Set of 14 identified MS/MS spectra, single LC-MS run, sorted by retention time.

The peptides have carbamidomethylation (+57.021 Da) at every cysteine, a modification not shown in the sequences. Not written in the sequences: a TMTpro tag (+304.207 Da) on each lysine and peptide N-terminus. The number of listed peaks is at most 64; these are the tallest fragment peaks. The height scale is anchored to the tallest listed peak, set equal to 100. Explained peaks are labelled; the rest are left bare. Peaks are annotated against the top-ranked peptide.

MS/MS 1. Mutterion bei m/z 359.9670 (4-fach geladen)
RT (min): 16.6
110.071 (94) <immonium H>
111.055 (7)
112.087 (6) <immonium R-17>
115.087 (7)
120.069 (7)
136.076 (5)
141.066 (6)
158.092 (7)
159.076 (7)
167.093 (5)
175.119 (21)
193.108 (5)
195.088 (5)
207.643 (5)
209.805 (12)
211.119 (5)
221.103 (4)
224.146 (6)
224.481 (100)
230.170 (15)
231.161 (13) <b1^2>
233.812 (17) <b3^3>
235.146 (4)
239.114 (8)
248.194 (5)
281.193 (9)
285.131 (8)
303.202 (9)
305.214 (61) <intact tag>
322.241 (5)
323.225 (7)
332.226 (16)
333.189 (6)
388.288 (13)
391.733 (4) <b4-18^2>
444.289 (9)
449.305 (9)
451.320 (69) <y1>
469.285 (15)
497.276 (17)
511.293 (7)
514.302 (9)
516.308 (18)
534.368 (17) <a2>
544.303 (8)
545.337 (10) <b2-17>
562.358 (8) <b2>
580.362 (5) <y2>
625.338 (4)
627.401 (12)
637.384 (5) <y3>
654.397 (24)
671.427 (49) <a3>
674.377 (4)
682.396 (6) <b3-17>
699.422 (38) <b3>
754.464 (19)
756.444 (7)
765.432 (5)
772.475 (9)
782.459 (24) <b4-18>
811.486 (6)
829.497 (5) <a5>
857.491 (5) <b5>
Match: RTHTGEK (prob. 99%)
PTMs: only the fixed ones
Bond coverage: 6 of 6
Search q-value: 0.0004
Measured neutral mass: 1435.839 Da

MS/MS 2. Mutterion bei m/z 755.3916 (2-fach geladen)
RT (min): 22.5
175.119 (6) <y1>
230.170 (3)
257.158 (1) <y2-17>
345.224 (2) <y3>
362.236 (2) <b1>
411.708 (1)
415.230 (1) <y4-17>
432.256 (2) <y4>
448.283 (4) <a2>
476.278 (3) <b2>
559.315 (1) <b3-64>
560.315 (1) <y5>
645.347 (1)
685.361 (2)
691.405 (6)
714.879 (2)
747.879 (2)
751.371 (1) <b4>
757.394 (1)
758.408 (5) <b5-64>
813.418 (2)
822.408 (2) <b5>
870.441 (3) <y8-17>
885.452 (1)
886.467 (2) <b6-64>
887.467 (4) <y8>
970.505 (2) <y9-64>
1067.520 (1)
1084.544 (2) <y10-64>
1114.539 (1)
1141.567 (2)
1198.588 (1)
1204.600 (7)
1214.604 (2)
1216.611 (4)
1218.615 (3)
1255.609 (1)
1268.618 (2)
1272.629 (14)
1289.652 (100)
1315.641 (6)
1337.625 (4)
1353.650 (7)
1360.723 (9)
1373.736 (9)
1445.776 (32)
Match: GNM[+15.9949]QAQQSAVR (prob. 90%)
PTMs: oxidation on M3
Bond coverage: 9 of 10
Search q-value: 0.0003
Measured neutral mass: 1508.769 Da

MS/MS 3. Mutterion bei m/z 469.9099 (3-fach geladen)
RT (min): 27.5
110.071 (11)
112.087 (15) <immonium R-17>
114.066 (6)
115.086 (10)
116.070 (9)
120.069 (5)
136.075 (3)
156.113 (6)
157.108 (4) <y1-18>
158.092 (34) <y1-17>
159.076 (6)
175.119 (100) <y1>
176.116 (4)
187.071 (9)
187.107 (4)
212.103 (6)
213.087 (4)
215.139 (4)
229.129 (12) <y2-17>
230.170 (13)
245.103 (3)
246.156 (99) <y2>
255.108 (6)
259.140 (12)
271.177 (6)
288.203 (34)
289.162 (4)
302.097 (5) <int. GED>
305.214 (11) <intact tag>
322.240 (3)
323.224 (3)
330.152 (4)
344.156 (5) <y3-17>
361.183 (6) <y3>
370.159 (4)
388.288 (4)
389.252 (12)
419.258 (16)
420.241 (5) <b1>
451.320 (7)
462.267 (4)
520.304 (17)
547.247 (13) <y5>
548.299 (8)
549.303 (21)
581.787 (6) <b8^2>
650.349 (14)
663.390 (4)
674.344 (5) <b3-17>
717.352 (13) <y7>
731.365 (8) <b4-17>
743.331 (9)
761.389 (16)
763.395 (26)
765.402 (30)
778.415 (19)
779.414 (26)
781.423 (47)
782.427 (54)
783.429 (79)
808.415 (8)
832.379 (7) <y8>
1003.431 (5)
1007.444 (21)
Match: DRDGLGEDAR (prob. 99%)
PTMs: only the fixed ones
Bond coverage: 7 of 9
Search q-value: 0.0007
Measured neutral mass: 1406.708 Da

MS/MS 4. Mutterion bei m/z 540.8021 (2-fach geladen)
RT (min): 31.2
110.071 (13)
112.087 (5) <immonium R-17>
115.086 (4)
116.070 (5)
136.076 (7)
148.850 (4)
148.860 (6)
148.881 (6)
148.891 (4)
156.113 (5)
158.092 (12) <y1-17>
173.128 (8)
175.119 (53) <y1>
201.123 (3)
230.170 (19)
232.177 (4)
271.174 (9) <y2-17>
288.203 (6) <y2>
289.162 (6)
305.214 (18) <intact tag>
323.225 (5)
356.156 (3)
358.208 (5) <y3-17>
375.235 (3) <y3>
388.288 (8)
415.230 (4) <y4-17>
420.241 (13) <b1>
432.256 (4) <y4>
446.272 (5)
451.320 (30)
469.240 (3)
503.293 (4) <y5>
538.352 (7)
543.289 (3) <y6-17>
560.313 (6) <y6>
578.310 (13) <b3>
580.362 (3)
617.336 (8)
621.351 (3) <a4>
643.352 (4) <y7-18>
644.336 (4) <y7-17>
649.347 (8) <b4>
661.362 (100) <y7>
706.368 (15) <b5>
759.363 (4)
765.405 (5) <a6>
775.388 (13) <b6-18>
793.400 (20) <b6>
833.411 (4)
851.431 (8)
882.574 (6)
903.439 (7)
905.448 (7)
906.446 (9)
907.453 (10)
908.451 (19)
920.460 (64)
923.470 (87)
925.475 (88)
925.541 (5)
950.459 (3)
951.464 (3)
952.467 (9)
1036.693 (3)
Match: DTGAGSIR (prob. 99%)
PTMs: only the fixed ones
Bond coverage: 7 of 7
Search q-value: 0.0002
Measured neutral mass: 1079.590 Da

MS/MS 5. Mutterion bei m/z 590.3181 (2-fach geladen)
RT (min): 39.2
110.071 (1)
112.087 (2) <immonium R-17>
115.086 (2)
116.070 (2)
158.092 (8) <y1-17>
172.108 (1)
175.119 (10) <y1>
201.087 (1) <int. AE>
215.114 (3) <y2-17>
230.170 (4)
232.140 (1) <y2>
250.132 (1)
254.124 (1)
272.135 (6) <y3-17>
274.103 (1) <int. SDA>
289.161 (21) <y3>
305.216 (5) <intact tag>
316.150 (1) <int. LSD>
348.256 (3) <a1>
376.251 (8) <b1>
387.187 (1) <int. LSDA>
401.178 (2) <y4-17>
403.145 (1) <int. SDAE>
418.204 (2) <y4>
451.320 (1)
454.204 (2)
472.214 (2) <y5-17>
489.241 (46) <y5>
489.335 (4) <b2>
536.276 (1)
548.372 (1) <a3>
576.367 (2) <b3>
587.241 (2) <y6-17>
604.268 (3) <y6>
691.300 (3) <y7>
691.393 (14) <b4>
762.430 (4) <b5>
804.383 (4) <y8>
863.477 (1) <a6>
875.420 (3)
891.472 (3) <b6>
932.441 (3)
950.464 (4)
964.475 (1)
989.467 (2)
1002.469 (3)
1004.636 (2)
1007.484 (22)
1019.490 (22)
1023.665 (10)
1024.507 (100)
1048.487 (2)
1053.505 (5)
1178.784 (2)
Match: ALSDAEGGR (prob. 99%)
PTMs: only the fixed ones
Bond coverage: 8 of 8
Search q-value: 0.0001
Measured neutral mass: 1178.622 Da

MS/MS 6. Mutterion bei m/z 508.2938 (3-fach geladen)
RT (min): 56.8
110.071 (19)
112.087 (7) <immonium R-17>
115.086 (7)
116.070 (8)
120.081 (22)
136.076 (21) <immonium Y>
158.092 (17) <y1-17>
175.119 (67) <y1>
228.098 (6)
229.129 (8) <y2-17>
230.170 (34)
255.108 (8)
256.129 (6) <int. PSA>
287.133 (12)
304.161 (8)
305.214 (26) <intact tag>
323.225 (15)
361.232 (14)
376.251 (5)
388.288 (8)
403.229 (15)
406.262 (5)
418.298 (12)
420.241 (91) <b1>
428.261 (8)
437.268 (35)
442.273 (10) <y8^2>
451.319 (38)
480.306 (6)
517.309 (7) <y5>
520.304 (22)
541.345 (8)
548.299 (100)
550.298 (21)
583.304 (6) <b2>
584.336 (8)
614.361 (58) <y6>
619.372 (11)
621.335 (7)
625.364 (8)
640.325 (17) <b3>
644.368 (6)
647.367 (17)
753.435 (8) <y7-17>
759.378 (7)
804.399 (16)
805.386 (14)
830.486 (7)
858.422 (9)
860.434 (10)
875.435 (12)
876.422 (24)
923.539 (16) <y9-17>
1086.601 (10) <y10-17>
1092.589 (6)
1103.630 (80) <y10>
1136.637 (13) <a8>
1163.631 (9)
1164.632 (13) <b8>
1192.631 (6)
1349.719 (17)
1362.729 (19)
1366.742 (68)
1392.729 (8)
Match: DYGLRPSAIAR (prob. 99%)
PTMs: only the fixed ones
Bond coverage: 7 of 10
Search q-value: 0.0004
Measured neutral mass: 1521.860 Da

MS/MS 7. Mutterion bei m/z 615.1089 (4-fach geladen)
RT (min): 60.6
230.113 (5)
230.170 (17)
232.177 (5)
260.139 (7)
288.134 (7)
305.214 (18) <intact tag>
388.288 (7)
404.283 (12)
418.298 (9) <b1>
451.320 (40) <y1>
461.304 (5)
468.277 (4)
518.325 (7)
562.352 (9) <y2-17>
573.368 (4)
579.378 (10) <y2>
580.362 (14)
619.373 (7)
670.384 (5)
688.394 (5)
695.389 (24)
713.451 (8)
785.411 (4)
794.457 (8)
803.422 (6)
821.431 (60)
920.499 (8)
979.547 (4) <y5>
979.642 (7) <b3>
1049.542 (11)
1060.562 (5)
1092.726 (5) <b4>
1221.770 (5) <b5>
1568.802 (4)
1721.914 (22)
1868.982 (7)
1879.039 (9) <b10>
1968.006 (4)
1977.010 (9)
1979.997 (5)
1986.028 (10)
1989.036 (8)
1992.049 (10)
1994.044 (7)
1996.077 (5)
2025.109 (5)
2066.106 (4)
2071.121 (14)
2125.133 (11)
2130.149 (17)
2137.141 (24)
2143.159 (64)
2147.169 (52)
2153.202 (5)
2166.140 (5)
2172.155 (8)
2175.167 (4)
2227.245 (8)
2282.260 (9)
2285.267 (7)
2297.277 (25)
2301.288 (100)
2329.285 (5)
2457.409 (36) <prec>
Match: IKELEQEREDQK (prob. 90%)
PTMs: only the fixed ones
Bond coverage: 7 of 11
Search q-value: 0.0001
Measured neutral mass: 2456.406 Da

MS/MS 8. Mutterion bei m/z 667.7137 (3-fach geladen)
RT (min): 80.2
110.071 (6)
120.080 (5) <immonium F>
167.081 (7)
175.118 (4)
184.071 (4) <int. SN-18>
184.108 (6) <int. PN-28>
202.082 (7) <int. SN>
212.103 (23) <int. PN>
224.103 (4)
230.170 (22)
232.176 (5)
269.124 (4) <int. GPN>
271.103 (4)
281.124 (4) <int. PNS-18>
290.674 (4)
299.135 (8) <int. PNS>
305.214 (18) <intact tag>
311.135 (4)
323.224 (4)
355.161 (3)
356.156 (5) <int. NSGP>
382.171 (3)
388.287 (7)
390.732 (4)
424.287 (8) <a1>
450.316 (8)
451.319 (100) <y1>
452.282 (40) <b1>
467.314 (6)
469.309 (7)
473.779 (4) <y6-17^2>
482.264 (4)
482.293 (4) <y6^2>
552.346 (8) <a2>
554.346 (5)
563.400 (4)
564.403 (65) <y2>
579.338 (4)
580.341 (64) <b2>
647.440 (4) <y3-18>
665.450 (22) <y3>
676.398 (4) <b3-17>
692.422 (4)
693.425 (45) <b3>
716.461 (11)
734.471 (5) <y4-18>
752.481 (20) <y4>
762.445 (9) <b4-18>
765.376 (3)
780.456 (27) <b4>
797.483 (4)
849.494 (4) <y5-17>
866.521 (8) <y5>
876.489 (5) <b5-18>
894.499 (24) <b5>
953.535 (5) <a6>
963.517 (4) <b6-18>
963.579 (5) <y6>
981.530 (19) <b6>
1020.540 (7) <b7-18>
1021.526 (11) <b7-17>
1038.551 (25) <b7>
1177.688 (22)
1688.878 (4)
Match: FQLSNSGPNSTLK (prob. 99%)
PTMs: only the fixed ones
Bond coverage: 12 of 12
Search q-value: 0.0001
Measured neutral mass: 2000.119 Da

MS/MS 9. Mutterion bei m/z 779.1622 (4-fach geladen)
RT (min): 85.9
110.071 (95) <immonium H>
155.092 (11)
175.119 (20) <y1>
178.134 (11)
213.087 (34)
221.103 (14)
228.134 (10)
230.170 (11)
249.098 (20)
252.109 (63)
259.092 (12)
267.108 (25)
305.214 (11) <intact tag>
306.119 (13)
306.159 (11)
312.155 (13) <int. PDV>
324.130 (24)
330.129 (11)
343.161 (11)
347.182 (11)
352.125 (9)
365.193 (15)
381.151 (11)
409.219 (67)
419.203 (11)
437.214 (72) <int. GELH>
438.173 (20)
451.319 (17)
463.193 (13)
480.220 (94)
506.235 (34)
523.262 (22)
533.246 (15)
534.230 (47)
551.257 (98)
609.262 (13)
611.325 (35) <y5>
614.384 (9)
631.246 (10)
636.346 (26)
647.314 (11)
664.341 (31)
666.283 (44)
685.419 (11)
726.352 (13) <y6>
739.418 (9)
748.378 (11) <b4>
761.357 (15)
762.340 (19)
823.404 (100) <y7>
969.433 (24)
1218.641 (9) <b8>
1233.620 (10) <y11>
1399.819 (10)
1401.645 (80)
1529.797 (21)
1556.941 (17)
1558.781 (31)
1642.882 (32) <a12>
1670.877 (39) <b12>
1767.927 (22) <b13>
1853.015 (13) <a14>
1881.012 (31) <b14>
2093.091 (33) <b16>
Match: AQDELSNRPQNLPLPDVVPDGELHR (prob. 90%)
PTMs: only the fixed ones
Bond coverage: 10 of 24
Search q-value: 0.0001
Measured neutral mass: 3112.620 Da

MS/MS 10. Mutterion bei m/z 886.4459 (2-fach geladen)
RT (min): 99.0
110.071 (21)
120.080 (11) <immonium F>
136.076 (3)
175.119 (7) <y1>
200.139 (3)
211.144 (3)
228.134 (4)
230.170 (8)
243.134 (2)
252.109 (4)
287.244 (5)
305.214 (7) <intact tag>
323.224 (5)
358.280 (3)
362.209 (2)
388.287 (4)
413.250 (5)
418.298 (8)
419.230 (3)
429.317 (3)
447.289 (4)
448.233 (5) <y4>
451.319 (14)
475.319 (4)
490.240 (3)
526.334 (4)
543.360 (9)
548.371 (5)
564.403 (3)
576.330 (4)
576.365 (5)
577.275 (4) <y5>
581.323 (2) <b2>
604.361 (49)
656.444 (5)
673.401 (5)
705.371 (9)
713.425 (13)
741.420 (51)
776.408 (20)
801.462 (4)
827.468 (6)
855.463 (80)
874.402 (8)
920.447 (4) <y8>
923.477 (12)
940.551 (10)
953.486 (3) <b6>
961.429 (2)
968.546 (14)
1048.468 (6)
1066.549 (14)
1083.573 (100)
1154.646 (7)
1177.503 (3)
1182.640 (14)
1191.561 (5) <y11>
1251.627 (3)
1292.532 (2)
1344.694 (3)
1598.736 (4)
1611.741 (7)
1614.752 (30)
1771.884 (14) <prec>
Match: FEAAETLEEAAMR (prob. 90%)
PTMs: only the fixed ones
Bond coverage: 6 of 12
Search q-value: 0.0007
Measured neutral mass: 1770.877 Da

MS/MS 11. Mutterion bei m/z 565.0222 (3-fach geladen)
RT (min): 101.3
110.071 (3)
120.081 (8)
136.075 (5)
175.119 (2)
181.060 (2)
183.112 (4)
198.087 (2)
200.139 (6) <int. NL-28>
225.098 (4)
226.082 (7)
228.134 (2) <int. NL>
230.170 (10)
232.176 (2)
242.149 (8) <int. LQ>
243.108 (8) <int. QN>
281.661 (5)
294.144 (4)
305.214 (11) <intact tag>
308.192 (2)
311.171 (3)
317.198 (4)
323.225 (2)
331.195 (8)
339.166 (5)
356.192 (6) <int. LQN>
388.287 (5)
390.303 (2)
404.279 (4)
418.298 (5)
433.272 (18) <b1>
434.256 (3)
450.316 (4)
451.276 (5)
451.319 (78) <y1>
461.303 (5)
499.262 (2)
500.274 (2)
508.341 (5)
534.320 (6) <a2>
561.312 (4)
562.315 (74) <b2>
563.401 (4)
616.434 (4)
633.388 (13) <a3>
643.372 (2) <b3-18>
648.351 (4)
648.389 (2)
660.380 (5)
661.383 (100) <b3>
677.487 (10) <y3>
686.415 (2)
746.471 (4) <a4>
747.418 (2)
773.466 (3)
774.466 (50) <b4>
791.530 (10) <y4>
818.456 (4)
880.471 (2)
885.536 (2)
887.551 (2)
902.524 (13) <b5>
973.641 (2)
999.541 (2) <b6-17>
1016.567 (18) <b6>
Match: QEVLQNLLK (prob. 99%)
PTMs: only the fixed ones
Bond coverage: 7 of 8
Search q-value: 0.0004
Measured neutral mass: 1692.045 Da

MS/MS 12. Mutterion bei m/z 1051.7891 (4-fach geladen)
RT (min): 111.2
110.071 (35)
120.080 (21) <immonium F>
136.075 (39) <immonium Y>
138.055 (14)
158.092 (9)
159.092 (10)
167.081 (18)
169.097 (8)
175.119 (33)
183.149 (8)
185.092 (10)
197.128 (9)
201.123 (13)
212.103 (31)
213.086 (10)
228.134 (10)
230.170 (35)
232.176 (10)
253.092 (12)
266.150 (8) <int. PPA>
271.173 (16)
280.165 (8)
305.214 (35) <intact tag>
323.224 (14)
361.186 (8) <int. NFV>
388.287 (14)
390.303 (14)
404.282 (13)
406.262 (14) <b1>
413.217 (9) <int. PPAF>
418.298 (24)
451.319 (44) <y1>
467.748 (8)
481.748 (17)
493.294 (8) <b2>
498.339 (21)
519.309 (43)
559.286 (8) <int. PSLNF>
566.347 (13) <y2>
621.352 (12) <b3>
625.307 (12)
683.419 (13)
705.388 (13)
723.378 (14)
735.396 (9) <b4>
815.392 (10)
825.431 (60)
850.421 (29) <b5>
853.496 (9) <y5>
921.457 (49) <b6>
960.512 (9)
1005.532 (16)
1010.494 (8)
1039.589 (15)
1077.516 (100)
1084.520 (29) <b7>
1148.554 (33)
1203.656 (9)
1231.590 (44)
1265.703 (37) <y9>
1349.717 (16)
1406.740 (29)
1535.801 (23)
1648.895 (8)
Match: TSQNDAYLNSPSLNFVTDNQTLPNPPAFSSIDK (prob. 90%)
PTMs: only the fixed ones
Bond coverage: 11 of 32
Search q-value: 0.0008
Measured neutral mass: 4203.127 Da

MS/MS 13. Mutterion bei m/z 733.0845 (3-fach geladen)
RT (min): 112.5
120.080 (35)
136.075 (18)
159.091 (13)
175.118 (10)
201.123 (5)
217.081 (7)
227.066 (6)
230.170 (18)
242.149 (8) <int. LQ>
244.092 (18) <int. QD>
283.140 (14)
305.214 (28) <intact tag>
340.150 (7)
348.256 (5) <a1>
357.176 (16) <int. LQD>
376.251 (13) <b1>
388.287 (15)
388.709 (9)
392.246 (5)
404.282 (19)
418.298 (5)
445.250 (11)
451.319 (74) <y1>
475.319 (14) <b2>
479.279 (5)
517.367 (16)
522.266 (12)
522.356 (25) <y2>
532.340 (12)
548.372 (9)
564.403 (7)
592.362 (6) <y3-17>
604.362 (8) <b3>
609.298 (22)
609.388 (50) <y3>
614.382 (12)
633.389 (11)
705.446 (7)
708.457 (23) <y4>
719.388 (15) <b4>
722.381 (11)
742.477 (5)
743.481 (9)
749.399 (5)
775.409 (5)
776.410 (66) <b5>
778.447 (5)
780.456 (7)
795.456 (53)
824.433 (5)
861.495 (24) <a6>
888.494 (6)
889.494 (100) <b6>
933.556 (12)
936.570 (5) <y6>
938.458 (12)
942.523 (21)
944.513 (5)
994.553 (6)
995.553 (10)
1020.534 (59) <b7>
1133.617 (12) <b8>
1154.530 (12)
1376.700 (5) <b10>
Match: AVEDGLMLQDLVSAK (prob. 99%)
PTMs: only the fixed ones
Bond coverage: 14 of 14
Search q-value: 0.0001
Measured neutral mass: 2196.232 Da
Probably co-isolated: VLYDFVTDDTISPYSR [z=3] - y1 175.118, b2 517.367, y4 522.266, y5 609.298, y6 722.381, b4 795.456, y8 938.458, b5 942.523, y10 1154.530

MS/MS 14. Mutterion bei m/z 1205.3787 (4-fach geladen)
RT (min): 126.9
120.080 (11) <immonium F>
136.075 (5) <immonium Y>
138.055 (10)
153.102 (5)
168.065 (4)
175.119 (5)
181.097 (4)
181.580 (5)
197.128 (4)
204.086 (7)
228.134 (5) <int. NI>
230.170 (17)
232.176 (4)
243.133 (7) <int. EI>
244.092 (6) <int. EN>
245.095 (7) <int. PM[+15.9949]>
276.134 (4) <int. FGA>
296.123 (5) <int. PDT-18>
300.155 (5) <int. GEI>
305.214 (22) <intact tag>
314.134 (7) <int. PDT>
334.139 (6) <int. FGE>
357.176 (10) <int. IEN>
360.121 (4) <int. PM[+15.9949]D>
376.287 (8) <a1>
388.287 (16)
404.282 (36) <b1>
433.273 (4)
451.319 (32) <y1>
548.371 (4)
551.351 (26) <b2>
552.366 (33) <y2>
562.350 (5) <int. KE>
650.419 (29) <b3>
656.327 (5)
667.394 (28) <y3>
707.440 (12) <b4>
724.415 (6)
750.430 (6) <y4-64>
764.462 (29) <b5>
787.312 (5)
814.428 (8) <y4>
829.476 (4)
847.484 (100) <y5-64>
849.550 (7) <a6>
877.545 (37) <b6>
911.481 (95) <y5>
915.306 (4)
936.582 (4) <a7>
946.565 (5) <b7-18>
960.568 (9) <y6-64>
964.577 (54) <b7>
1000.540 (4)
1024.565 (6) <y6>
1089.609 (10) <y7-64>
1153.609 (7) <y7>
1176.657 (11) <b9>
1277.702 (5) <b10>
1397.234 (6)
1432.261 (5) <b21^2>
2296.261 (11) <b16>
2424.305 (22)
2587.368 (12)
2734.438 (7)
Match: VFVGGLSPDTSEEQIKEYFGAFGEIENIELPM[+15.9949]DTK (prob. 99%)
PTMs: oxidation on M32
Bond coverage: 18 of 34
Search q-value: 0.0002
Measured neutral mass: 4817.486 Da

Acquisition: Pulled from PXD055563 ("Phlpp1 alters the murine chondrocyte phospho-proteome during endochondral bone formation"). The sample was prepared from Mus musculus. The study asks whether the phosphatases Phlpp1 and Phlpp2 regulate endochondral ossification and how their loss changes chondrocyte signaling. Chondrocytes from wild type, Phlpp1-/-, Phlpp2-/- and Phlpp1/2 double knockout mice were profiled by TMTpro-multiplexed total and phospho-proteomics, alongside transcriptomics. Experimental condition: material: chondrocytes; extract: total protein (unenriched); fraction: 04. The digest was prepared with trypsin. Mass spectrometer: Orbitrap Fusion Lumos.